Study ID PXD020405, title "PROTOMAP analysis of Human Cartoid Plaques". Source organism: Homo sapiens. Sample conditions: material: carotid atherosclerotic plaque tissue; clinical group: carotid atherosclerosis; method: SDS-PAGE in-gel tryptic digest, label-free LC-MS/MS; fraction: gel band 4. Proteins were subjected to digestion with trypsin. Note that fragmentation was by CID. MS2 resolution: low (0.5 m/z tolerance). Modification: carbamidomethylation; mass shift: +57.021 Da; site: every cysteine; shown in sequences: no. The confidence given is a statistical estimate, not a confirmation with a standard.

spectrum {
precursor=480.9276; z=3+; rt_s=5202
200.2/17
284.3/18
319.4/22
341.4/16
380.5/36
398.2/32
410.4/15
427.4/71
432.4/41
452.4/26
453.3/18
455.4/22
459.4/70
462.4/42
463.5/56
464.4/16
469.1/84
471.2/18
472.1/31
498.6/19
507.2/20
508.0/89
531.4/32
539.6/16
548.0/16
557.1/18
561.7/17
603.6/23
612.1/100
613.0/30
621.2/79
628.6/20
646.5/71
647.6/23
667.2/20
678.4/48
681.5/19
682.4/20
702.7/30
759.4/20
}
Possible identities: {"AQQVSQ[Ammonia-loss]GLDVLTAK": "70%", "none of these": "30%"}
Measured neutral mass: 1439.761 Da
Peak identities: 200.2 [b2], 319.4 [y3], 380.5 [y7 2+], 398.2 [b8 2+], 410.4 [b4-NH3], 427.4 [b4], 432.4 [y4], 508.0 [y10 2+], 531.4 [y5], 603.6 [b12-H2O 2+], 646.5 [y6], 647.6 [y6 isotope], 682.4 [b7]